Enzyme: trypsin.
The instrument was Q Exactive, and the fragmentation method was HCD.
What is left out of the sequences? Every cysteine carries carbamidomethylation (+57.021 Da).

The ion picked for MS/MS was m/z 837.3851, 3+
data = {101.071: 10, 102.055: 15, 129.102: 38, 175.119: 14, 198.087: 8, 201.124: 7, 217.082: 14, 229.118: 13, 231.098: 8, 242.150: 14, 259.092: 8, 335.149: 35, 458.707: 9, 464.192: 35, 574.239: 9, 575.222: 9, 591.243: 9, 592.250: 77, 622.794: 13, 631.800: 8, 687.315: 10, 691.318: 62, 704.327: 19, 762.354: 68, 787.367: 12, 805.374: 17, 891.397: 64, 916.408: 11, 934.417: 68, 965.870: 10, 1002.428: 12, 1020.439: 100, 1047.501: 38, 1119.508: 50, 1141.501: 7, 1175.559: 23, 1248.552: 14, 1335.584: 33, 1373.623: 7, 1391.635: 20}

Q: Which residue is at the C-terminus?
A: Arginine, R.

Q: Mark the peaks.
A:
mz,ion
175.119,y1 +R
335.149,y2 +C
464.192,y3 +E
592.250,y4 +Q
691.318,y5 +V
762.354,y6 +A
891.397,y7 +E
1020.439,y8 +E
1119.508,y9 +V
1248.552,y10 +E
1335.584,y11 +S
591.243,b5
704.327,b6 +L
805.374,b7 +T
934.417,b8 +Q[+0.9840]
1047.501,b9 +L
1175.559,b10 +Q
631.800,b11++ +S
1391.635,b12 +E
574.239,y4-H2O
575.222,y4-NH3
1002.428,y8-H2O
787.367,b7-H2O
916.408,b8-H2O
458.707,b8-H2O++
622.794,b11-H2O++
1373.623,b12-H2O
201.124,int. DL-CO
217.082,int. ES
229.118,int. DL
231.098,int. TQ[+0.9840]
242.150,int. LQ
259.092,int. EE
101.071,Imm-Q
102.055,Imm-E

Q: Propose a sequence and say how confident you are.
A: KMESDLTQ[+0.9840]LQSEVEEAVQECR
Match probability: 99%

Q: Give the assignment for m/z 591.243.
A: m/z 591.243: b5, the first 5 residues (KMESD), charge 1+.